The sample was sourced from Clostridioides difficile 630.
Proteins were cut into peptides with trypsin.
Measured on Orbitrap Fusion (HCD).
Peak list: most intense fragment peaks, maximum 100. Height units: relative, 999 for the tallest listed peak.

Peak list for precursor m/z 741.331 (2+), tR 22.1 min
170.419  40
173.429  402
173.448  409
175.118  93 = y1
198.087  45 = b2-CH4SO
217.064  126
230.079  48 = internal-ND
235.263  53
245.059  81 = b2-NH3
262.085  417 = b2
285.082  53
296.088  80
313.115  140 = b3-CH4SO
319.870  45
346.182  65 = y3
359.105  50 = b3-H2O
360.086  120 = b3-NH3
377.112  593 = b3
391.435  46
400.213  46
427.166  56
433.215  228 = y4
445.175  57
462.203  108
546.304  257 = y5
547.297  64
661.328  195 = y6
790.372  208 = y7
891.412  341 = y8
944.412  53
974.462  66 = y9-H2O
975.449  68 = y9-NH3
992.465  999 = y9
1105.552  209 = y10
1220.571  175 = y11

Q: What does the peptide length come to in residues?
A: It has 13 residues.

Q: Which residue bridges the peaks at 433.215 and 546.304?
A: The observed gap, 113.089, agrees with the residue mass of leucine or isoleucine (L/I), 113.084.

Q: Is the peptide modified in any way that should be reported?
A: Yes, the peptide bears oxidation on M1.

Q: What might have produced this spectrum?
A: M(+15.99)NDITTEDISGNR
ID confidence: 99%

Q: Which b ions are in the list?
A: b2 and b3.

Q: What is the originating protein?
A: Cell wall protein cwp22 (cwp22, Q183E7), residues 536 to 548.

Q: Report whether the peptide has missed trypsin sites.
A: None present.

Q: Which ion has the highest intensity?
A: Peak m/z 992.465 -> y9: the last 9 residues (TTEDISGNR), charge 1+.